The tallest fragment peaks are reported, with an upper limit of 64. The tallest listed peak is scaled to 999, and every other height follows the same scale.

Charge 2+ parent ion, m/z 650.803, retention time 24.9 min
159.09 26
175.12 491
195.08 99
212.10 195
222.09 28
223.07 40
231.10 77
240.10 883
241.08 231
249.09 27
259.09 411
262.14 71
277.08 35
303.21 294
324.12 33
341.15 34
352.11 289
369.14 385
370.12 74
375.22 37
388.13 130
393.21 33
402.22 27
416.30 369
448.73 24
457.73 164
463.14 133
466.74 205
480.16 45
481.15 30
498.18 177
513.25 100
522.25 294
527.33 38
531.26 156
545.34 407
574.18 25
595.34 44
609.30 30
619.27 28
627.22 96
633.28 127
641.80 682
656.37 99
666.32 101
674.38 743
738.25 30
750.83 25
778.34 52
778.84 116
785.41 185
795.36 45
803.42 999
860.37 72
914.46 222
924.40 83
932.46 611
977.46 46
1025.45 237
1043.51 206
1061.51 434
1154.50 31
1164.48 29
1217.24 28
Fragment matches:
803.42 → y6
240.10 → b2
674.38 → y5
641.80 → p-H2O^2
932.46 → y7
175.12 → y1
1061.51 → y8
259.09 → internal-EE
545.34 → y4
369.14 → b3
416.30 → y3
303.21 → y2
522.25 → y8-H2O^2
352.11 → b3-NH3
241.08 → internal-EE-H2O
914.46 → y7-H2O
466.74 → y7^2
212.10 → a2
785.41 → y6-H2O
498.18 → b4
457.73 → y7-H2O^2
531.26 → y8^2
388.13 → internal-EEE
656.37 → y5-H2O
627.22 → b5
231.10 → internal-EE-CO
370.12 → internal-EEE-H2O
223.07 → b2-NH3
527.33 → y4-H2O
341.15 → a3
393.21 → y6-H2O^2
481.15 → b4-NH3
222.09 → b2-H2O
402.22 → y6^2
Proposed peptides: {"[Gln->pyro-Glu]-QQEEEEELKR": "99%"}
Modified residues: cyclisation to pyroglutamate on the N-terminus
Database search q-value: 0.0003
Stretches of unproven order: Q1-Q2

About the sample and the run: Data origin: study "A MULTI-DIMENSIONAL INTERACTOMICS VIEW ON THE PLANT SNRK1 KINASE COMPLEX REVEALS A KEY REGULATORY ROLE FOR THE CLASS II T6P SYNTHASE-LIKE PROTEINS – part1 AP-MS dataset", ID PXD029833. The biological material was derived from Arabidopsis thaliana. Digestion protease: trypsin.